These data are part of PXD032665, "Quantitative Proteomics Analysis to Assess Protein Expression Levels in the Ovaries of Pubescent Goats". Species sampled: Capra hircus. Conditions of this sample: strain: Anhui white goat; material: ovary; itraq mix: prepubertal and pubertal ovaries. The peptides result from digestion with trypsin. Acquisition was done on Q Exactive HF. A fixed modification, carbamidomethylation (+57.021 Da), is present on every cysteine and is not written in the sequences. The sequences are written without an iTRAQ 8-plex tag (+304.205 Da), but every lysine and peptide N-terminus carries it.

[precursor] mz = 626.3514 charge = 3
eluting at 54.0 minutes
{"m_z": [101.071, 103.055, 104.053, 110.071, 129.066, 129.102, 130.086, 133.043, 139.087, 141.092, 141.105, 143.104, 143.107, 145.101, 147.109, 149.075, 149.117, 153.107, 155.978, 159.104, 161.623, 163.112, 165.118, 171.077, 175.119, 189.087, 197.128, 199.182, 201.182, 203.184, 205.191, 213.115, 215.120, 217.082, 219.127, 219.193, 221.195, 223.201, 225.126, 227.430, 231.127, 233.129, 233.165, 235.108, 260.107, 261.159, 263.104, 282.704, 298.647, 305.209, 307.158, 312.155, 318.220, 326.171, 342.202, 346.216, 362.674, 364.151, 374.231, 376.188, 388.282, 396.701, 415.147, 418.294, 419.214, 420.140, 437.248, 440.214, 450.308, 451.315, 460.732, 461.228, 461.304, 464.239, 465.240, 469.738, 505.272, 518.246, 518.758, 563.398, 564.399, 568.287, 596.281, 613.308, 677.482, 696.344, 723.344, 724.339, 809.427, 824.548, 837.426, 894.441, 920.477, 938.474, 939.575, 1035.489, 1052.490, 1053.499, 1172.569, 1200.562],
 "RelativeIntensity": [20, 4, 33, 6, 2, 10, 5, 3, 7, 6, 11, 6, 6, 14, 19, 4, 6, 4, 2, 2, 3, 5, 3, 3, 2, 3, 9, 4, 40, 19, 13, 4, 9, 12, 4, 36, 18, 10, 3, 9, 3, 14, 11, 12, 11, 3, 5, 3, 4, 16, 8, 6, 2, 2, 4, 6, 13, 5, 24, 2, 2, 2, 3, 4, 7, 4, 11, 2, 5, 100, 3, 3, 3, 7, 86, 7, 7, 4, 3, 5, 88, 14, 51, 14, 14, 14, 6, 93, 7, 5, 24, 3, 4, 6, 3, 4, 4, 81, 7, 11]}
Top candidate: CMQLTDFILK
Confidence: confident, 99%
Molecular formula: C70[13C]14H141N19[15N]2O22S2
Mass error: -4.7 ppm
Explained intensity: 59%
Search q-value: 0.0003
Neutral mass: 1876.032 Da
Order taken from the database: none
Assignments: y1 at 451.32; y2 at 564.40; y2^2 at 282.70; y3 at 677.48; y4 at 824.55; y5 at 939.58; b1 at 465.24; b2 at 596.28; b3 at 724.34; b4 at 837.43; b5 at 938.47; b6 at 1053.50; b7 at 1200.56; b6-H2O at 1035.49; a1 at 437.25; a2 at 568.29; a3 at 696.34; a4 at 809.43; a7 at 1172.57; internal TD-CO at 189.09; internal TD at 217.08; internal FI-CO at 233.17; internal MQ at 260.11; internal FI at 261.16; internal TDF at 364.15; internal DFI at 376.19; immonium Q at 101.07; immonium M at 104.05; immonium C(cam) at 133.04; cleaved tag at 305.21